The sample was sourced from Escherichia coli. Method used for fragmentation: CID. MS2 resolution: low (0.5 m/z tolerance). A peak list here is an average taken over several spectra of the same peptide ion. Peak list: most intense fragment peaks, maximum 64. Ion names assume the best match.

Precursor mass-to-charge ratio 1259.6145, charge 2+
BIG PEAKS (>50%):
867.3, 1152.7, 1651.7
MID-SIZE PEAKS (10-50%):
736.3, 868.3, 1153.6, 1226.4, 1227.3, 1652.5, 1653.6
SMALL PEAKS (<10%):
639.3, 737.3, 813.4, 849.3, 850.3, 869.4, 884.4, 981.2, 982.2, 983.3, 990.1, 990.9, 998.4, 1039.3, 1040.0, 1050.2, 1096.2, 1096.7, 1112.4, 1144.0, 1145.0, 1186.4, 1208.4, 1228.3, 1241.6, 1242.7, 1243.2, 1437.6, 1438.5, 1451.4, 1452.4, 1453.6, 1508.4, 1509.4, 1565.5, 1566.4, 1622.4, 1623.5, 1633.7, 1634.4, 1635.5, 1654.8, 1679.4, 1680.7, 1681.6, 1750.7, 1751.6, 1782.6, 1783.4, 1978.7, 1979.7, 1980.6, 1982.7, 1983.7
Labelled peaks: 867.3 = y7, 1651.7 = b17, 1152.7 = y22²⁺, 1652.5 = b17 13C, 1226.4 = y10, 868.3 = y7 13C, 1227.3 = y10 13C, 736.3 = y6, 1144.0 = y22-H2O²⁺ or y22-NH3²⁺, 1679.4 = y16, 1451.4 = y12, 849.3 = y7-H2O, 982.2 = y8, 737.3 = y6 13C, 1508.4 = y13, 1452.4 = y12 13C, 1509.4 = y13 13C, 1978.7 = y19, 1565.5 = y14, 1782.6 = b18, 1750.7 = y17, 1979.7 = y19 13C, 1783.4 = b18 13C, 1566.4 = y14 13C, 1751.6 = y17 13C, 983.3 = y8 13C, 1112.4 = y9-NH3, 1633.7 = b17-H2O, 639.3 = y5, 1208.4 = y10-H2O
Best match: VDILVNNAGGGGPKPFDMPMADFR
Match confidence: 0.99
Other contenders: none
PTMs: none
Formula: C111H172N30O33S2
Monoisotopic mass: 2517.2145 Da
Share of listed intensity explained: 74%
Source protein: 7alpha-hydroxysteroid dehydrogenase (hdhA, P0AET8)
Location: 89-112
Organism: Escherichia coli
Order not shown by the fragments: V1-D2, I3-V5, P13-K14, P15-F16, M20-R24